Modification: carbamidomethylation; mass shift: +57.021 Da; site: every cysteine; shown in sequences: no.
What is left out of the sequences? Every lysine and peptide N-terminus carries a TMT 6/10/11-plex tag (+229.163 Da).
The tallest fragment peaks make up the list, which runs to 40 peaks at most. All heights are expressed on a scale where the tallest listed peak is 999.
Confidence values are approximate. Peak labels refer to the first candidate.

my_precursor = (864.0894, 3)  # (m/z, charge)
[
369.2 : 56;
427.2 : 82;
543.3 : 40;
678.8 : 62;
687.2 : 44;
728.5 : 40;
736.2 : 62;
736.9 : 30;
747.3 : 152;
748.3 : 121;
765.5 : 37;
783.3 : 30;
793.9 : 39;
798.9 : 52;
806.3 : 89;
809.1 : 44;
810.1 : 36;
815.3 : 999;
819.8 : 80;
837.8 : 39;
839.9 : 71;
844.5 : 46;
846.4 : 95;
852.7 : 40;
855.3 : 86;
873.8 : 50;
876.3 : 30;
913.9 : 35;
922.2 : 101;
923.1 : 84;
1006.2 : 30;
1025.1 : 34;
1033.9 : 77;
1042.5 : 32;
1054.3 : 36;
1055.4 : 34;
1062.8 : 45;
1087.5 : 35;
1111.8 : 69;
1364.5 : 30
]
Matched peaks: 369.2 is y3; 747.3 is y7; 876.3 is y8; 678.8 is b9++; 855.3 is y15-H2O++; 427.2 is b2-H3PO4; 765.5 is b5-H3PO4; 846.4 is b5-NH3; 687.2 is b10-H3PO4++; 809.1 is b12-H3PO4++; 873.8 is b13-H3PO4++; 922.2 is b14-H3PO4++; 1006.2 is b16-H3PO4++; 1062.8 is b17-H3PO4++
Putative IDs:
1) QS(+79.97)PLQNHLEDNEEPPALPPR	probable
PTMs: phosphorylation on S2
Error: +1.4 ppm
Explained intensity: 29%
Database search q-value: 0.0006
Source protein: Hematopoietic lineage cell-specific protein (Hcls1, P49710)
Location: 332-351
Species: Mus musculus

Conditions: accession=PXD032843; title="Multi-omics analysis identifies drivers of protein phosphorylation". The sample was prepared from Mus musculus. Conditions of this sample: strain: Collaborative Cross strains (mixed in multiplex); material: liver; treatment: fasted 6 hours; extract: Fe-NTA phosphopeptide enrichment; multiplexed samples: male and female mice of 58 Collaborative Cross strains plus pooled reference. Protein cleavage by trypsin. Fragmentation method: CID. The fragment scans are low resolution (about ±0.5 m/z).